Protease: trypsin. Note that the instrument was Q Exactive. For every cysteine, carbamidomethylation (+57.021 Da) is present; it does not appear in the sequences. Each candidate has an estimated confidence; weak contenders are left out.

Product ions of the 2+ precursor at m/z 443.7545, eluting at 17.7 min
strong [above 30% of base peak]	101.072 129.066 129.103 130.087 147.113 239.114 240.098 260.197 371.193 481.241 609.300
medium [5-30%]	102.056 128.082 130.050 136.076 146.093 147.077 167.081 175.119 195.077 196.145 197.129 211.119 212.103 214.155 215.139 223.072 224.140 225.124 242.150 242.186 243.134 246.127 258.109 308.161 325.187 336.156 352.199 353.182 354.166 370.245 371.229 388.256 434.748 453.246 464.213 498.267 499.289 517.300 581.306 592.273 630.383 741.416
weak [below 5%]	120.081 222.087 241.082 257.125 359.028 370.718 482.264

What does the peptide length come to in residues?
Number of residues: 7.

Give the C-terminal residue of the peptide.
It is lysine (K).

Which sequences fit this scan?
QQLEQLK 0.98

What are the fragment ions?
101.072 a1
102.056 E immonium
129.103 y1-H2O
130.087 y1-NH3
147.113 y1
214.155 internal-QL-CO
215.139 internal-LE-CO
225.124 internal-LE-H2O
239.114 b2-H2O
240.098 b2-NH3
242.150 internal-QL
242.186 y2-H2O
243.134 internal-LE
257.125 b2
258.109 internal-EQ
260.197 y2
352.199 b3-H2O
353.182 b3-NH3
370.245 y3-H2O
370.718 y6-H2O(2+)
371.193 internal-QLE
371.229 y3-NH3
388.256 y3
434.748 p-H2O(2+)
481.241 b4-H2O
499.289 y4-H2O
517.300 y4
609.300 b5-H2O
630.383 y5
741.416 y6-NH3

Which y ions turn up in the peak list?
y1, y2, y3, y4 and y5.

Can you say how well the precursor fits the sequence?
From the calculated m/z, 443.7533, an error of +2.8 ppm follows.

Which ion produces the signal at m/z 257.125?
The ion observed at m/z 257.125 is b2. It represents the first 2 residues (QQ), charge 1+.

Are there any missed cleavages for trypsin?
It has none.